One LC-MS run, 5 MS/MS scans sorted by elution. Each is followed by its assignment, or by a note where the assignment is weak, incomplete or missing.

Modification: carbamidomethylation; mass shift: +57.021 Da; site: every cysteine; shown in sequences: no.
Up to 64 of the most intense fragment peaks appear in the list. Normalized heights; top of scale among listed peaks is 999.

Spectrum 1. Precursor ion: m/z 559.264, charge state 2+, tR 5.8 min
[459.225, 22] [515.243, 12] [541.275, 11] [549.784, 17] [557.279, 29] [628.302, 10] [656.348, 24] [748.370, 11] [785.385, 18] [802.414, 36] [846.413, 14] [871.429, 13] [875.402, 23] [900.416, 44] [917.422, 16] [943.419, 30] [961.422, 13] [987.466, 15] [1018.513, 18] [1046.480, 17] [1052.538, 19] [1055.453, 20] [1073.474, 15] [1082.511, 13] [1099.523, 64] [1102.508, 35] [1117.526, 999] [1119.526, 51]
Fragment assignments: 802.414 y6, 459.225 y7++ +D, 1046.480 y8 +E, 943.419 b8, 557.279 y4-NH3, 656.348 y5-NH3, 785.385 y6-NH3, 900.416 y7-NH3, 515.243 y8-NH3++, 1117.526 prec
Sequence: AEDEVQRDR - very likely, 90%
Formula: C43H72N16O19

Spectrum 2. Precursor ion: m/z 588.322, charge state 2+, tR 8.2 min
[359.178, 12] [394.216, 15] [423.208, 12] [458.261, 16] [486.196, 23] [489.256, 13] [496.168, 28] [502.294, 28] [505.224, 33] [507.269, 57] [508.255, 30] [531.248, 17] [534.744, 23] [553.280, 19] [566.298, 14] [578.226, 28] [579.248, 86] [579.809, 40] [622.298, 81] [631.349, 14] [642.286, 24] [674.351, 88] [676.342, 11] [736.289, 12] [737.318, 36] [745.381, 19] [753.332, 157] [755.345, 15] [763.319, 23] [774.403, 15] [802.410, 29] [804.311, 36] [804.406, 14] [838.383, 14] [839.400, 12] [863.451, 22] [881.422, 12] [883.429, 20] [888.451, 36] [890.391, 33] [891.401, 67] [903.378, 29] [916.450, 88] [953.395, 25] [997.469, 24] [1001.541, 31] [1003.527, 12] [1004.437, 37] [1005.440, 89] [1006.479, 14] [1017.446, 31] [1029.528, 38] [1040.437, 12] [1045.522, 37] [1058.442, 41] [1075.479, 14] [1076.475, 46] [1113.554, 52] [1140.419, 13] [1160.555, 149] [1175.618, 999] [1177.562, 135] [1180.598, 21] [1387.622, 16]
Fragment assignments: 502.294 y5, 674.351 b6, 745.381 b7 +A, 802.410 b8 +G, 916.450 b9 +N, 1029.528 b10 +I, 1001.541 y10-H2O, 888.451 a9, 579.809 prec-NH3++
Sequence: RSTTLDAGNIK - likely, 65% or other - long shot, 35%

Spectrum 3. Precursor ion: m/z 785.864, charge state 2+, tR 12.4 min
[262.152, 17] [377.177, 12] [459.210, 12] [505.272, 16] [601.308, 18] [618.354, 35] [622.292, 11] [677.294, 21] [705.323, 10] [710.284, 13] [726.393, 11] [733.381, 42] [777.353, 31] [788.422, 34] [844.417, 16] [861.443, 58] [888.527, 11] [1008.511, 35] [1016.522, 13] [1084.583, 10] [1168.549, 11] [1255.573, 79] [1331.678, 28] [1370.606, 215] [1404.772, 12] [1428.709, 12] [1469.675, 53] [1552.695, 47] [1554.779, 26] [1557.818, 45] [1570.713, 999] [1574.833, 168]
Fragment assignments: 262.152 y2 +SR, 377.177 y3 +D, 505.272 y4 +K, 618.354 y5 +L, 733.381 y6 +D, 861.443 y7 +Q, 1008.511 y8 +F, 1168.549 y9 +C, 1255.573 y10 +S, 1370.606 y11 +D, 1469.675 y12 +V, 710.284 b6, 844.417 y7-NH3, 677.294 y11-NH3++, 777.353 prec-NH3++, 1570.713 prec
Sequence: TVDSCFQDLKDSR - near certain, 99%
Formula: C64H103N19O25S | Protein match: Leucine zipper transcription factor-like protein 1 (Lztfl1, Q9JHQ5) | Protein's organism: Mus musculus

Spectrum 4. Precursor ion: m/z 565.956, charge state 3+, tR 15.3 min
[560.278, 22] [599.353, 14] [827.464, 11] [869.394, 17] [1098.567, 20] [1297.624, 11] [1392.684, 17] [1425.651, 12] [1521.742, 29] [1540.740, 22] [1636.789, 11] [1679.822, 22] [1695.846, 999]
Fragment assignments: 869.394 y6, 1297.624 y10, 599.353 b5, 827.464 b7 +ID, 1521.742 b12, 560.278 prec-NH3+++, 1695.846 prec
Sequence: RIESLIDRDYMER - very likely, 90%
Formula: C71H118N22O24S

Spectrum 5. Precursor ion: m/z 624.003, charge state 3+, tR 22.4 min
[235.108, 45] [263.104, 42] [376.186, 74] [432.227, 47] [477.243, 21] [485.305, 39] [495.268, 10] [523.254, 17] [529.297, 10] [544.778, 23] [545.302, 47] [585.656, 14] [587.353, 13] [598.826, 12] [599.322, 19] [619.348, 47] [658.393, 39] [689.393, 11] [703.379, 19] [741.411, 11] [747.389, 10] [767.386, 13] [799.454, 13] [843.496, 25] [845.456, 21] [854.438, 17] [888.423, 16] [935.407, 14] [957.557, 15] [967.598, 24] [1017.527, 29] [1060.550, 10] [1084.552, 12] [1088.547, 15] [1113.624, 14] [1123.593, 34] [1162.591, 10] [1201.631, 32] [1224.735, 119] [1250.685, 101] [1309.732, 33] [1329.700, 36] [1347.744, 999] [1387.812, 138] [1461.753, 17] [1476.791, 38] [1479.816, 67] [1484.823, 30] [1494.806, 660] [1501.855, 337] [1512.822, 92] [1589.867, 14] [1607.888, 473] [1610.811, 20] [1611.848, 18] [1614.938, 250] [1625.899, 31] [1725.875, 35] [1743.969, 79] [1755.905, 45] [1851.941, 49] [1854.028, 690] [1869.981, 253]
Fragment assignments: 485.305 y5, 1113.624 y10, 1250.685 y11 +H, 1347.744 y12 +P, 1494.806 y13 +F, 1607.888 y14 +L, 585.656 y15+++ +F, 263.104 b2 +DF, 376.186 b3 +L, 523.254 b4 +F, 1476.791 y13-H2O, 1589.867 y14-H2O, 235.108 a2, 1869.981 prec, 495.268 internal LFPH
Sequence: DFLFPHLREETPGALK - very likely, 90%
Formula: C87H132N22O24 | Protein match: Rab3 GTPase-activating protein non-catalytic subunit (Rab3gap2, Q8BMG7) | Protein's organism: Mus musculus

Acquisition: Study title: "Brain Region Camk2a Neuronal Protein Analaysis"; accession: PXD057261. Sample: Mus musculus. Experimental condition: extract: BONCAT-labelled protein enrichment (DBCO beads). Digest: trypsin. Instrument: timsTOF Pro.